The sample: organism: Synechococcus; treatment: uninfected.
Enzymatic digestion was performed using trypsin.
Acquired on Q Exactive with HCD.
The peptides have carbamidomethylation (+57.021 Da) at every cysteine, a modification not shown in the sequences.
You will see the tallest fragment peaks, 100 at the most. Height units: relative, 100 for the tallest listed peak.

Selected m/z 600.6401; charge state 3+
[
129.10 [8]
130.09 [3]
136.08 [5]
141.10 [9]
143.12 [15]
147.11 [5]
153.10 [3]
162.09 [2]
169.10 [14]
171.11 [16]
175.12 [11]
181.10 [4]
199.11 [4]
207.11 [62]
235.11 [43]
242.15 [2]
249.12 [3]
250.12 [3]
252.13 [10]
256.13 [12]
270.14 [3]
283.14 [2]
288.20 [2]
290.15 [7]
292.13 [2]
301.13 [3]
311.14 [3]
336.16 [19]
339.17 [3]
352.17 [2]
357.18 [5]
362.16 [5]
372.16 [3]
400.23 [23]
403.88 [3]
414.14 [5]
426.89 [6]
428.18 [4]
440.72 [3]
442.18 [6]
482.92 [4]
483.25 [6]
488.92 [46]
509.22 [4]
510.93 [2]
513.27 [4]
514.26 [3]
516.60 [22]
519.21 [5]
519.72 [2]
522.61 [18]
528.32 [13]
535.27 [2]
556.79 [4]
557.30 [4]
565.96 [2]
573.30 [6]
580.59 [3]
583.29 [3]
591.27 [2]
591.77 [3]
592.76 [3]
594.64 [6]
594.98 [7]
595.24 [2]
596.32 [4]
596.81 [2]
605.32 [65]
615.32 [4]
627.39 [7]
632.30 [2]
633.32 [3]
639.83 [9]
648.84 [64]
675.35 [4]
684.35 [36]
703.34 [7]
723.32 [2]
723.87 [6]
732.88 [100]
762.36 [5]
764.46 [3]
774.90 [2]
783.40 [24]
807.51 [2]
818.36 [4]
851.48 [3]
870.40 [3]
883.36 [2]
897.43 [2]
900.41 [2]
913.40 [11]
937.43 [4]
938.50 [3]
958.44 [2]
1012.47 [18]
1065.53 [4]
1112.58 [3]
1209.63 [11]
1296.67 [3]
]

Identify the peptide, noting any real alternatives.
{"SFTPASPSSSSHVKPQR": 0.99}

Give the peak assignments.
175.12: y1, 400.23: y3, 528.32: y4, 627.39: y5, 764.46: y6, 851.48: y7, 513.27: y9 2+, 1112.58: y10, 556.79: y10 2+, 1209.63: y11, 605.32: y11 2+, 1296.67: y12, 648.84: y12 2+, 684.35: y13 2+, 732.88: y14 2+, 488.92: y14 3+, 783.40: y15 2+, 522.61: y15 3+, 235.11: b2, 336.16: b3, 596.32: y11-H2O 2+, 596.81: y11-NH3 2+, 639.83: y12-H2O 2+, 675.35: y13-H2O 2+, 723.87: y14-H2O 2+, 774.90: y15-NH3 2+, 207.11: a2, 594.64: parent-H2O 3+, 141.10: int. PA-CO, 169.10: int. PA, 171.11: int. TP-CO, 181.10: int. TP-H2O, 199.11: int. TP, 249.12: int. FT, 252.13: int. TPA-H2O, 256.13: int. PAS, 270.14: int. TPA, 357.18: int. TPAS, 594.98: parent-H2O 3+ iso1